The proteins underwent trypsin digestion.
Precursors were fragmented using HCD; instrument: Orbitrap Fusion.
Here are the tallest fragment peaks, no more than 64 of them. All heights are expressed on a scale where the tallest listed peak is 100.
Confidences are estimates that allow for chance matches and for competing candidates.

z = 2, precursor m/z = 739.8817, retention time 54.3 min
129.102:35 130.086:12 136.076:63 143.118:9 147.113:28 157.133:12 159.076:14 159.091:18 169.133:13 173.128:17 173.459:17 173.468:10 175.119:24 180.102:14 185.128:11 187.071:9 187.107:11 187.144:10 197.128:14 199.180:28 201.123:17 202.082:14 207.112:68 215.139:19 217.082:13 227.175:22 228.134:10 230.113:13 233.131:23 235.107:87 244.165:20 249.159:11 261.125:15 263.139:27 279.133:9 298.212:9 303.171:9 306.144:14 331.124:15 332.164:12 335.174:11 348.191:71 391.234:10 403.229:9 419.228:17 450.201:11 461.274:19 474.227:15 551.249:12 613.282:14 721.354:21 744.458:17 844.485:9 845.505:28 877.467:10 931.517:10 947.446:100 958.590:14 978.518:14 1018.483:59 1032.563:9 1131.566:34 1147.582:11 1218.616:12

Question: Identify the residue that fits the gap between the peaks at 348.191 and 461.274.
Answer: The two peaks differ by 113.083; this matches leucine or isoleucine (L/I), residue mass 113.084.

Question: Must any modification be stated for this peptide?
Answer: Yes, the following: deamidation on Q7.

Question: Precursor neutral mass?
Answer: Neutral mass = 2 × (m/z − 1.00728) = 1477.749 Da.

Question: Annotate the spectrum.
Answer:
147.113  y1 +K
335.174  y3 +GM
450.201  y4 +D
551.249  y5 +T
721.354  y7 +GL
947.446  y9 +PQ[+0.9840]
474.227  y9++
1018.483  y10 +A
1131.566  y11 +L
235.107  b2 +AY
348.191  b3 +I
461.274  b4 +L
129.102  y1-H2O
130.086  y1-NH3
261.125  y2-NH3
207.112  a2
157.133  int. LA-CO
159.076  int. Q[+0.9840]G-CO
185.128  int. LA
187.071  int. Q[+0.9840]G
187.144  int. LT-CO
197.128  int. LT-H2O
199.180  int. IL-CO
215.139  int. LT
217.082  int. TD
227.175  int. IL
298.212  int. ILA
613.282  int. PQ[+0.9840]GLTD
136.076  Y immonium

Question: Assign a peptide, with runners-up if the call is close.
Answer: AYILAPQ[+0.9840]GLTDGMK
How sure: confident
Could also be: nothing close

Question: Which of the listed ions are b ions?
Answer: b2, b3 and b4.

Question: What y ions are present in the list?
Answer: y1, y3, y4, y5, y7, y9, y10 and y11.

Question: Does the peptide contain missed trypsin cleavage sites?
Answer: Zero missed sites.

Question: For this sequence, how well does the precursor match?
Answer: Error +0.1 ppm vs. calculated m/z 739.8816.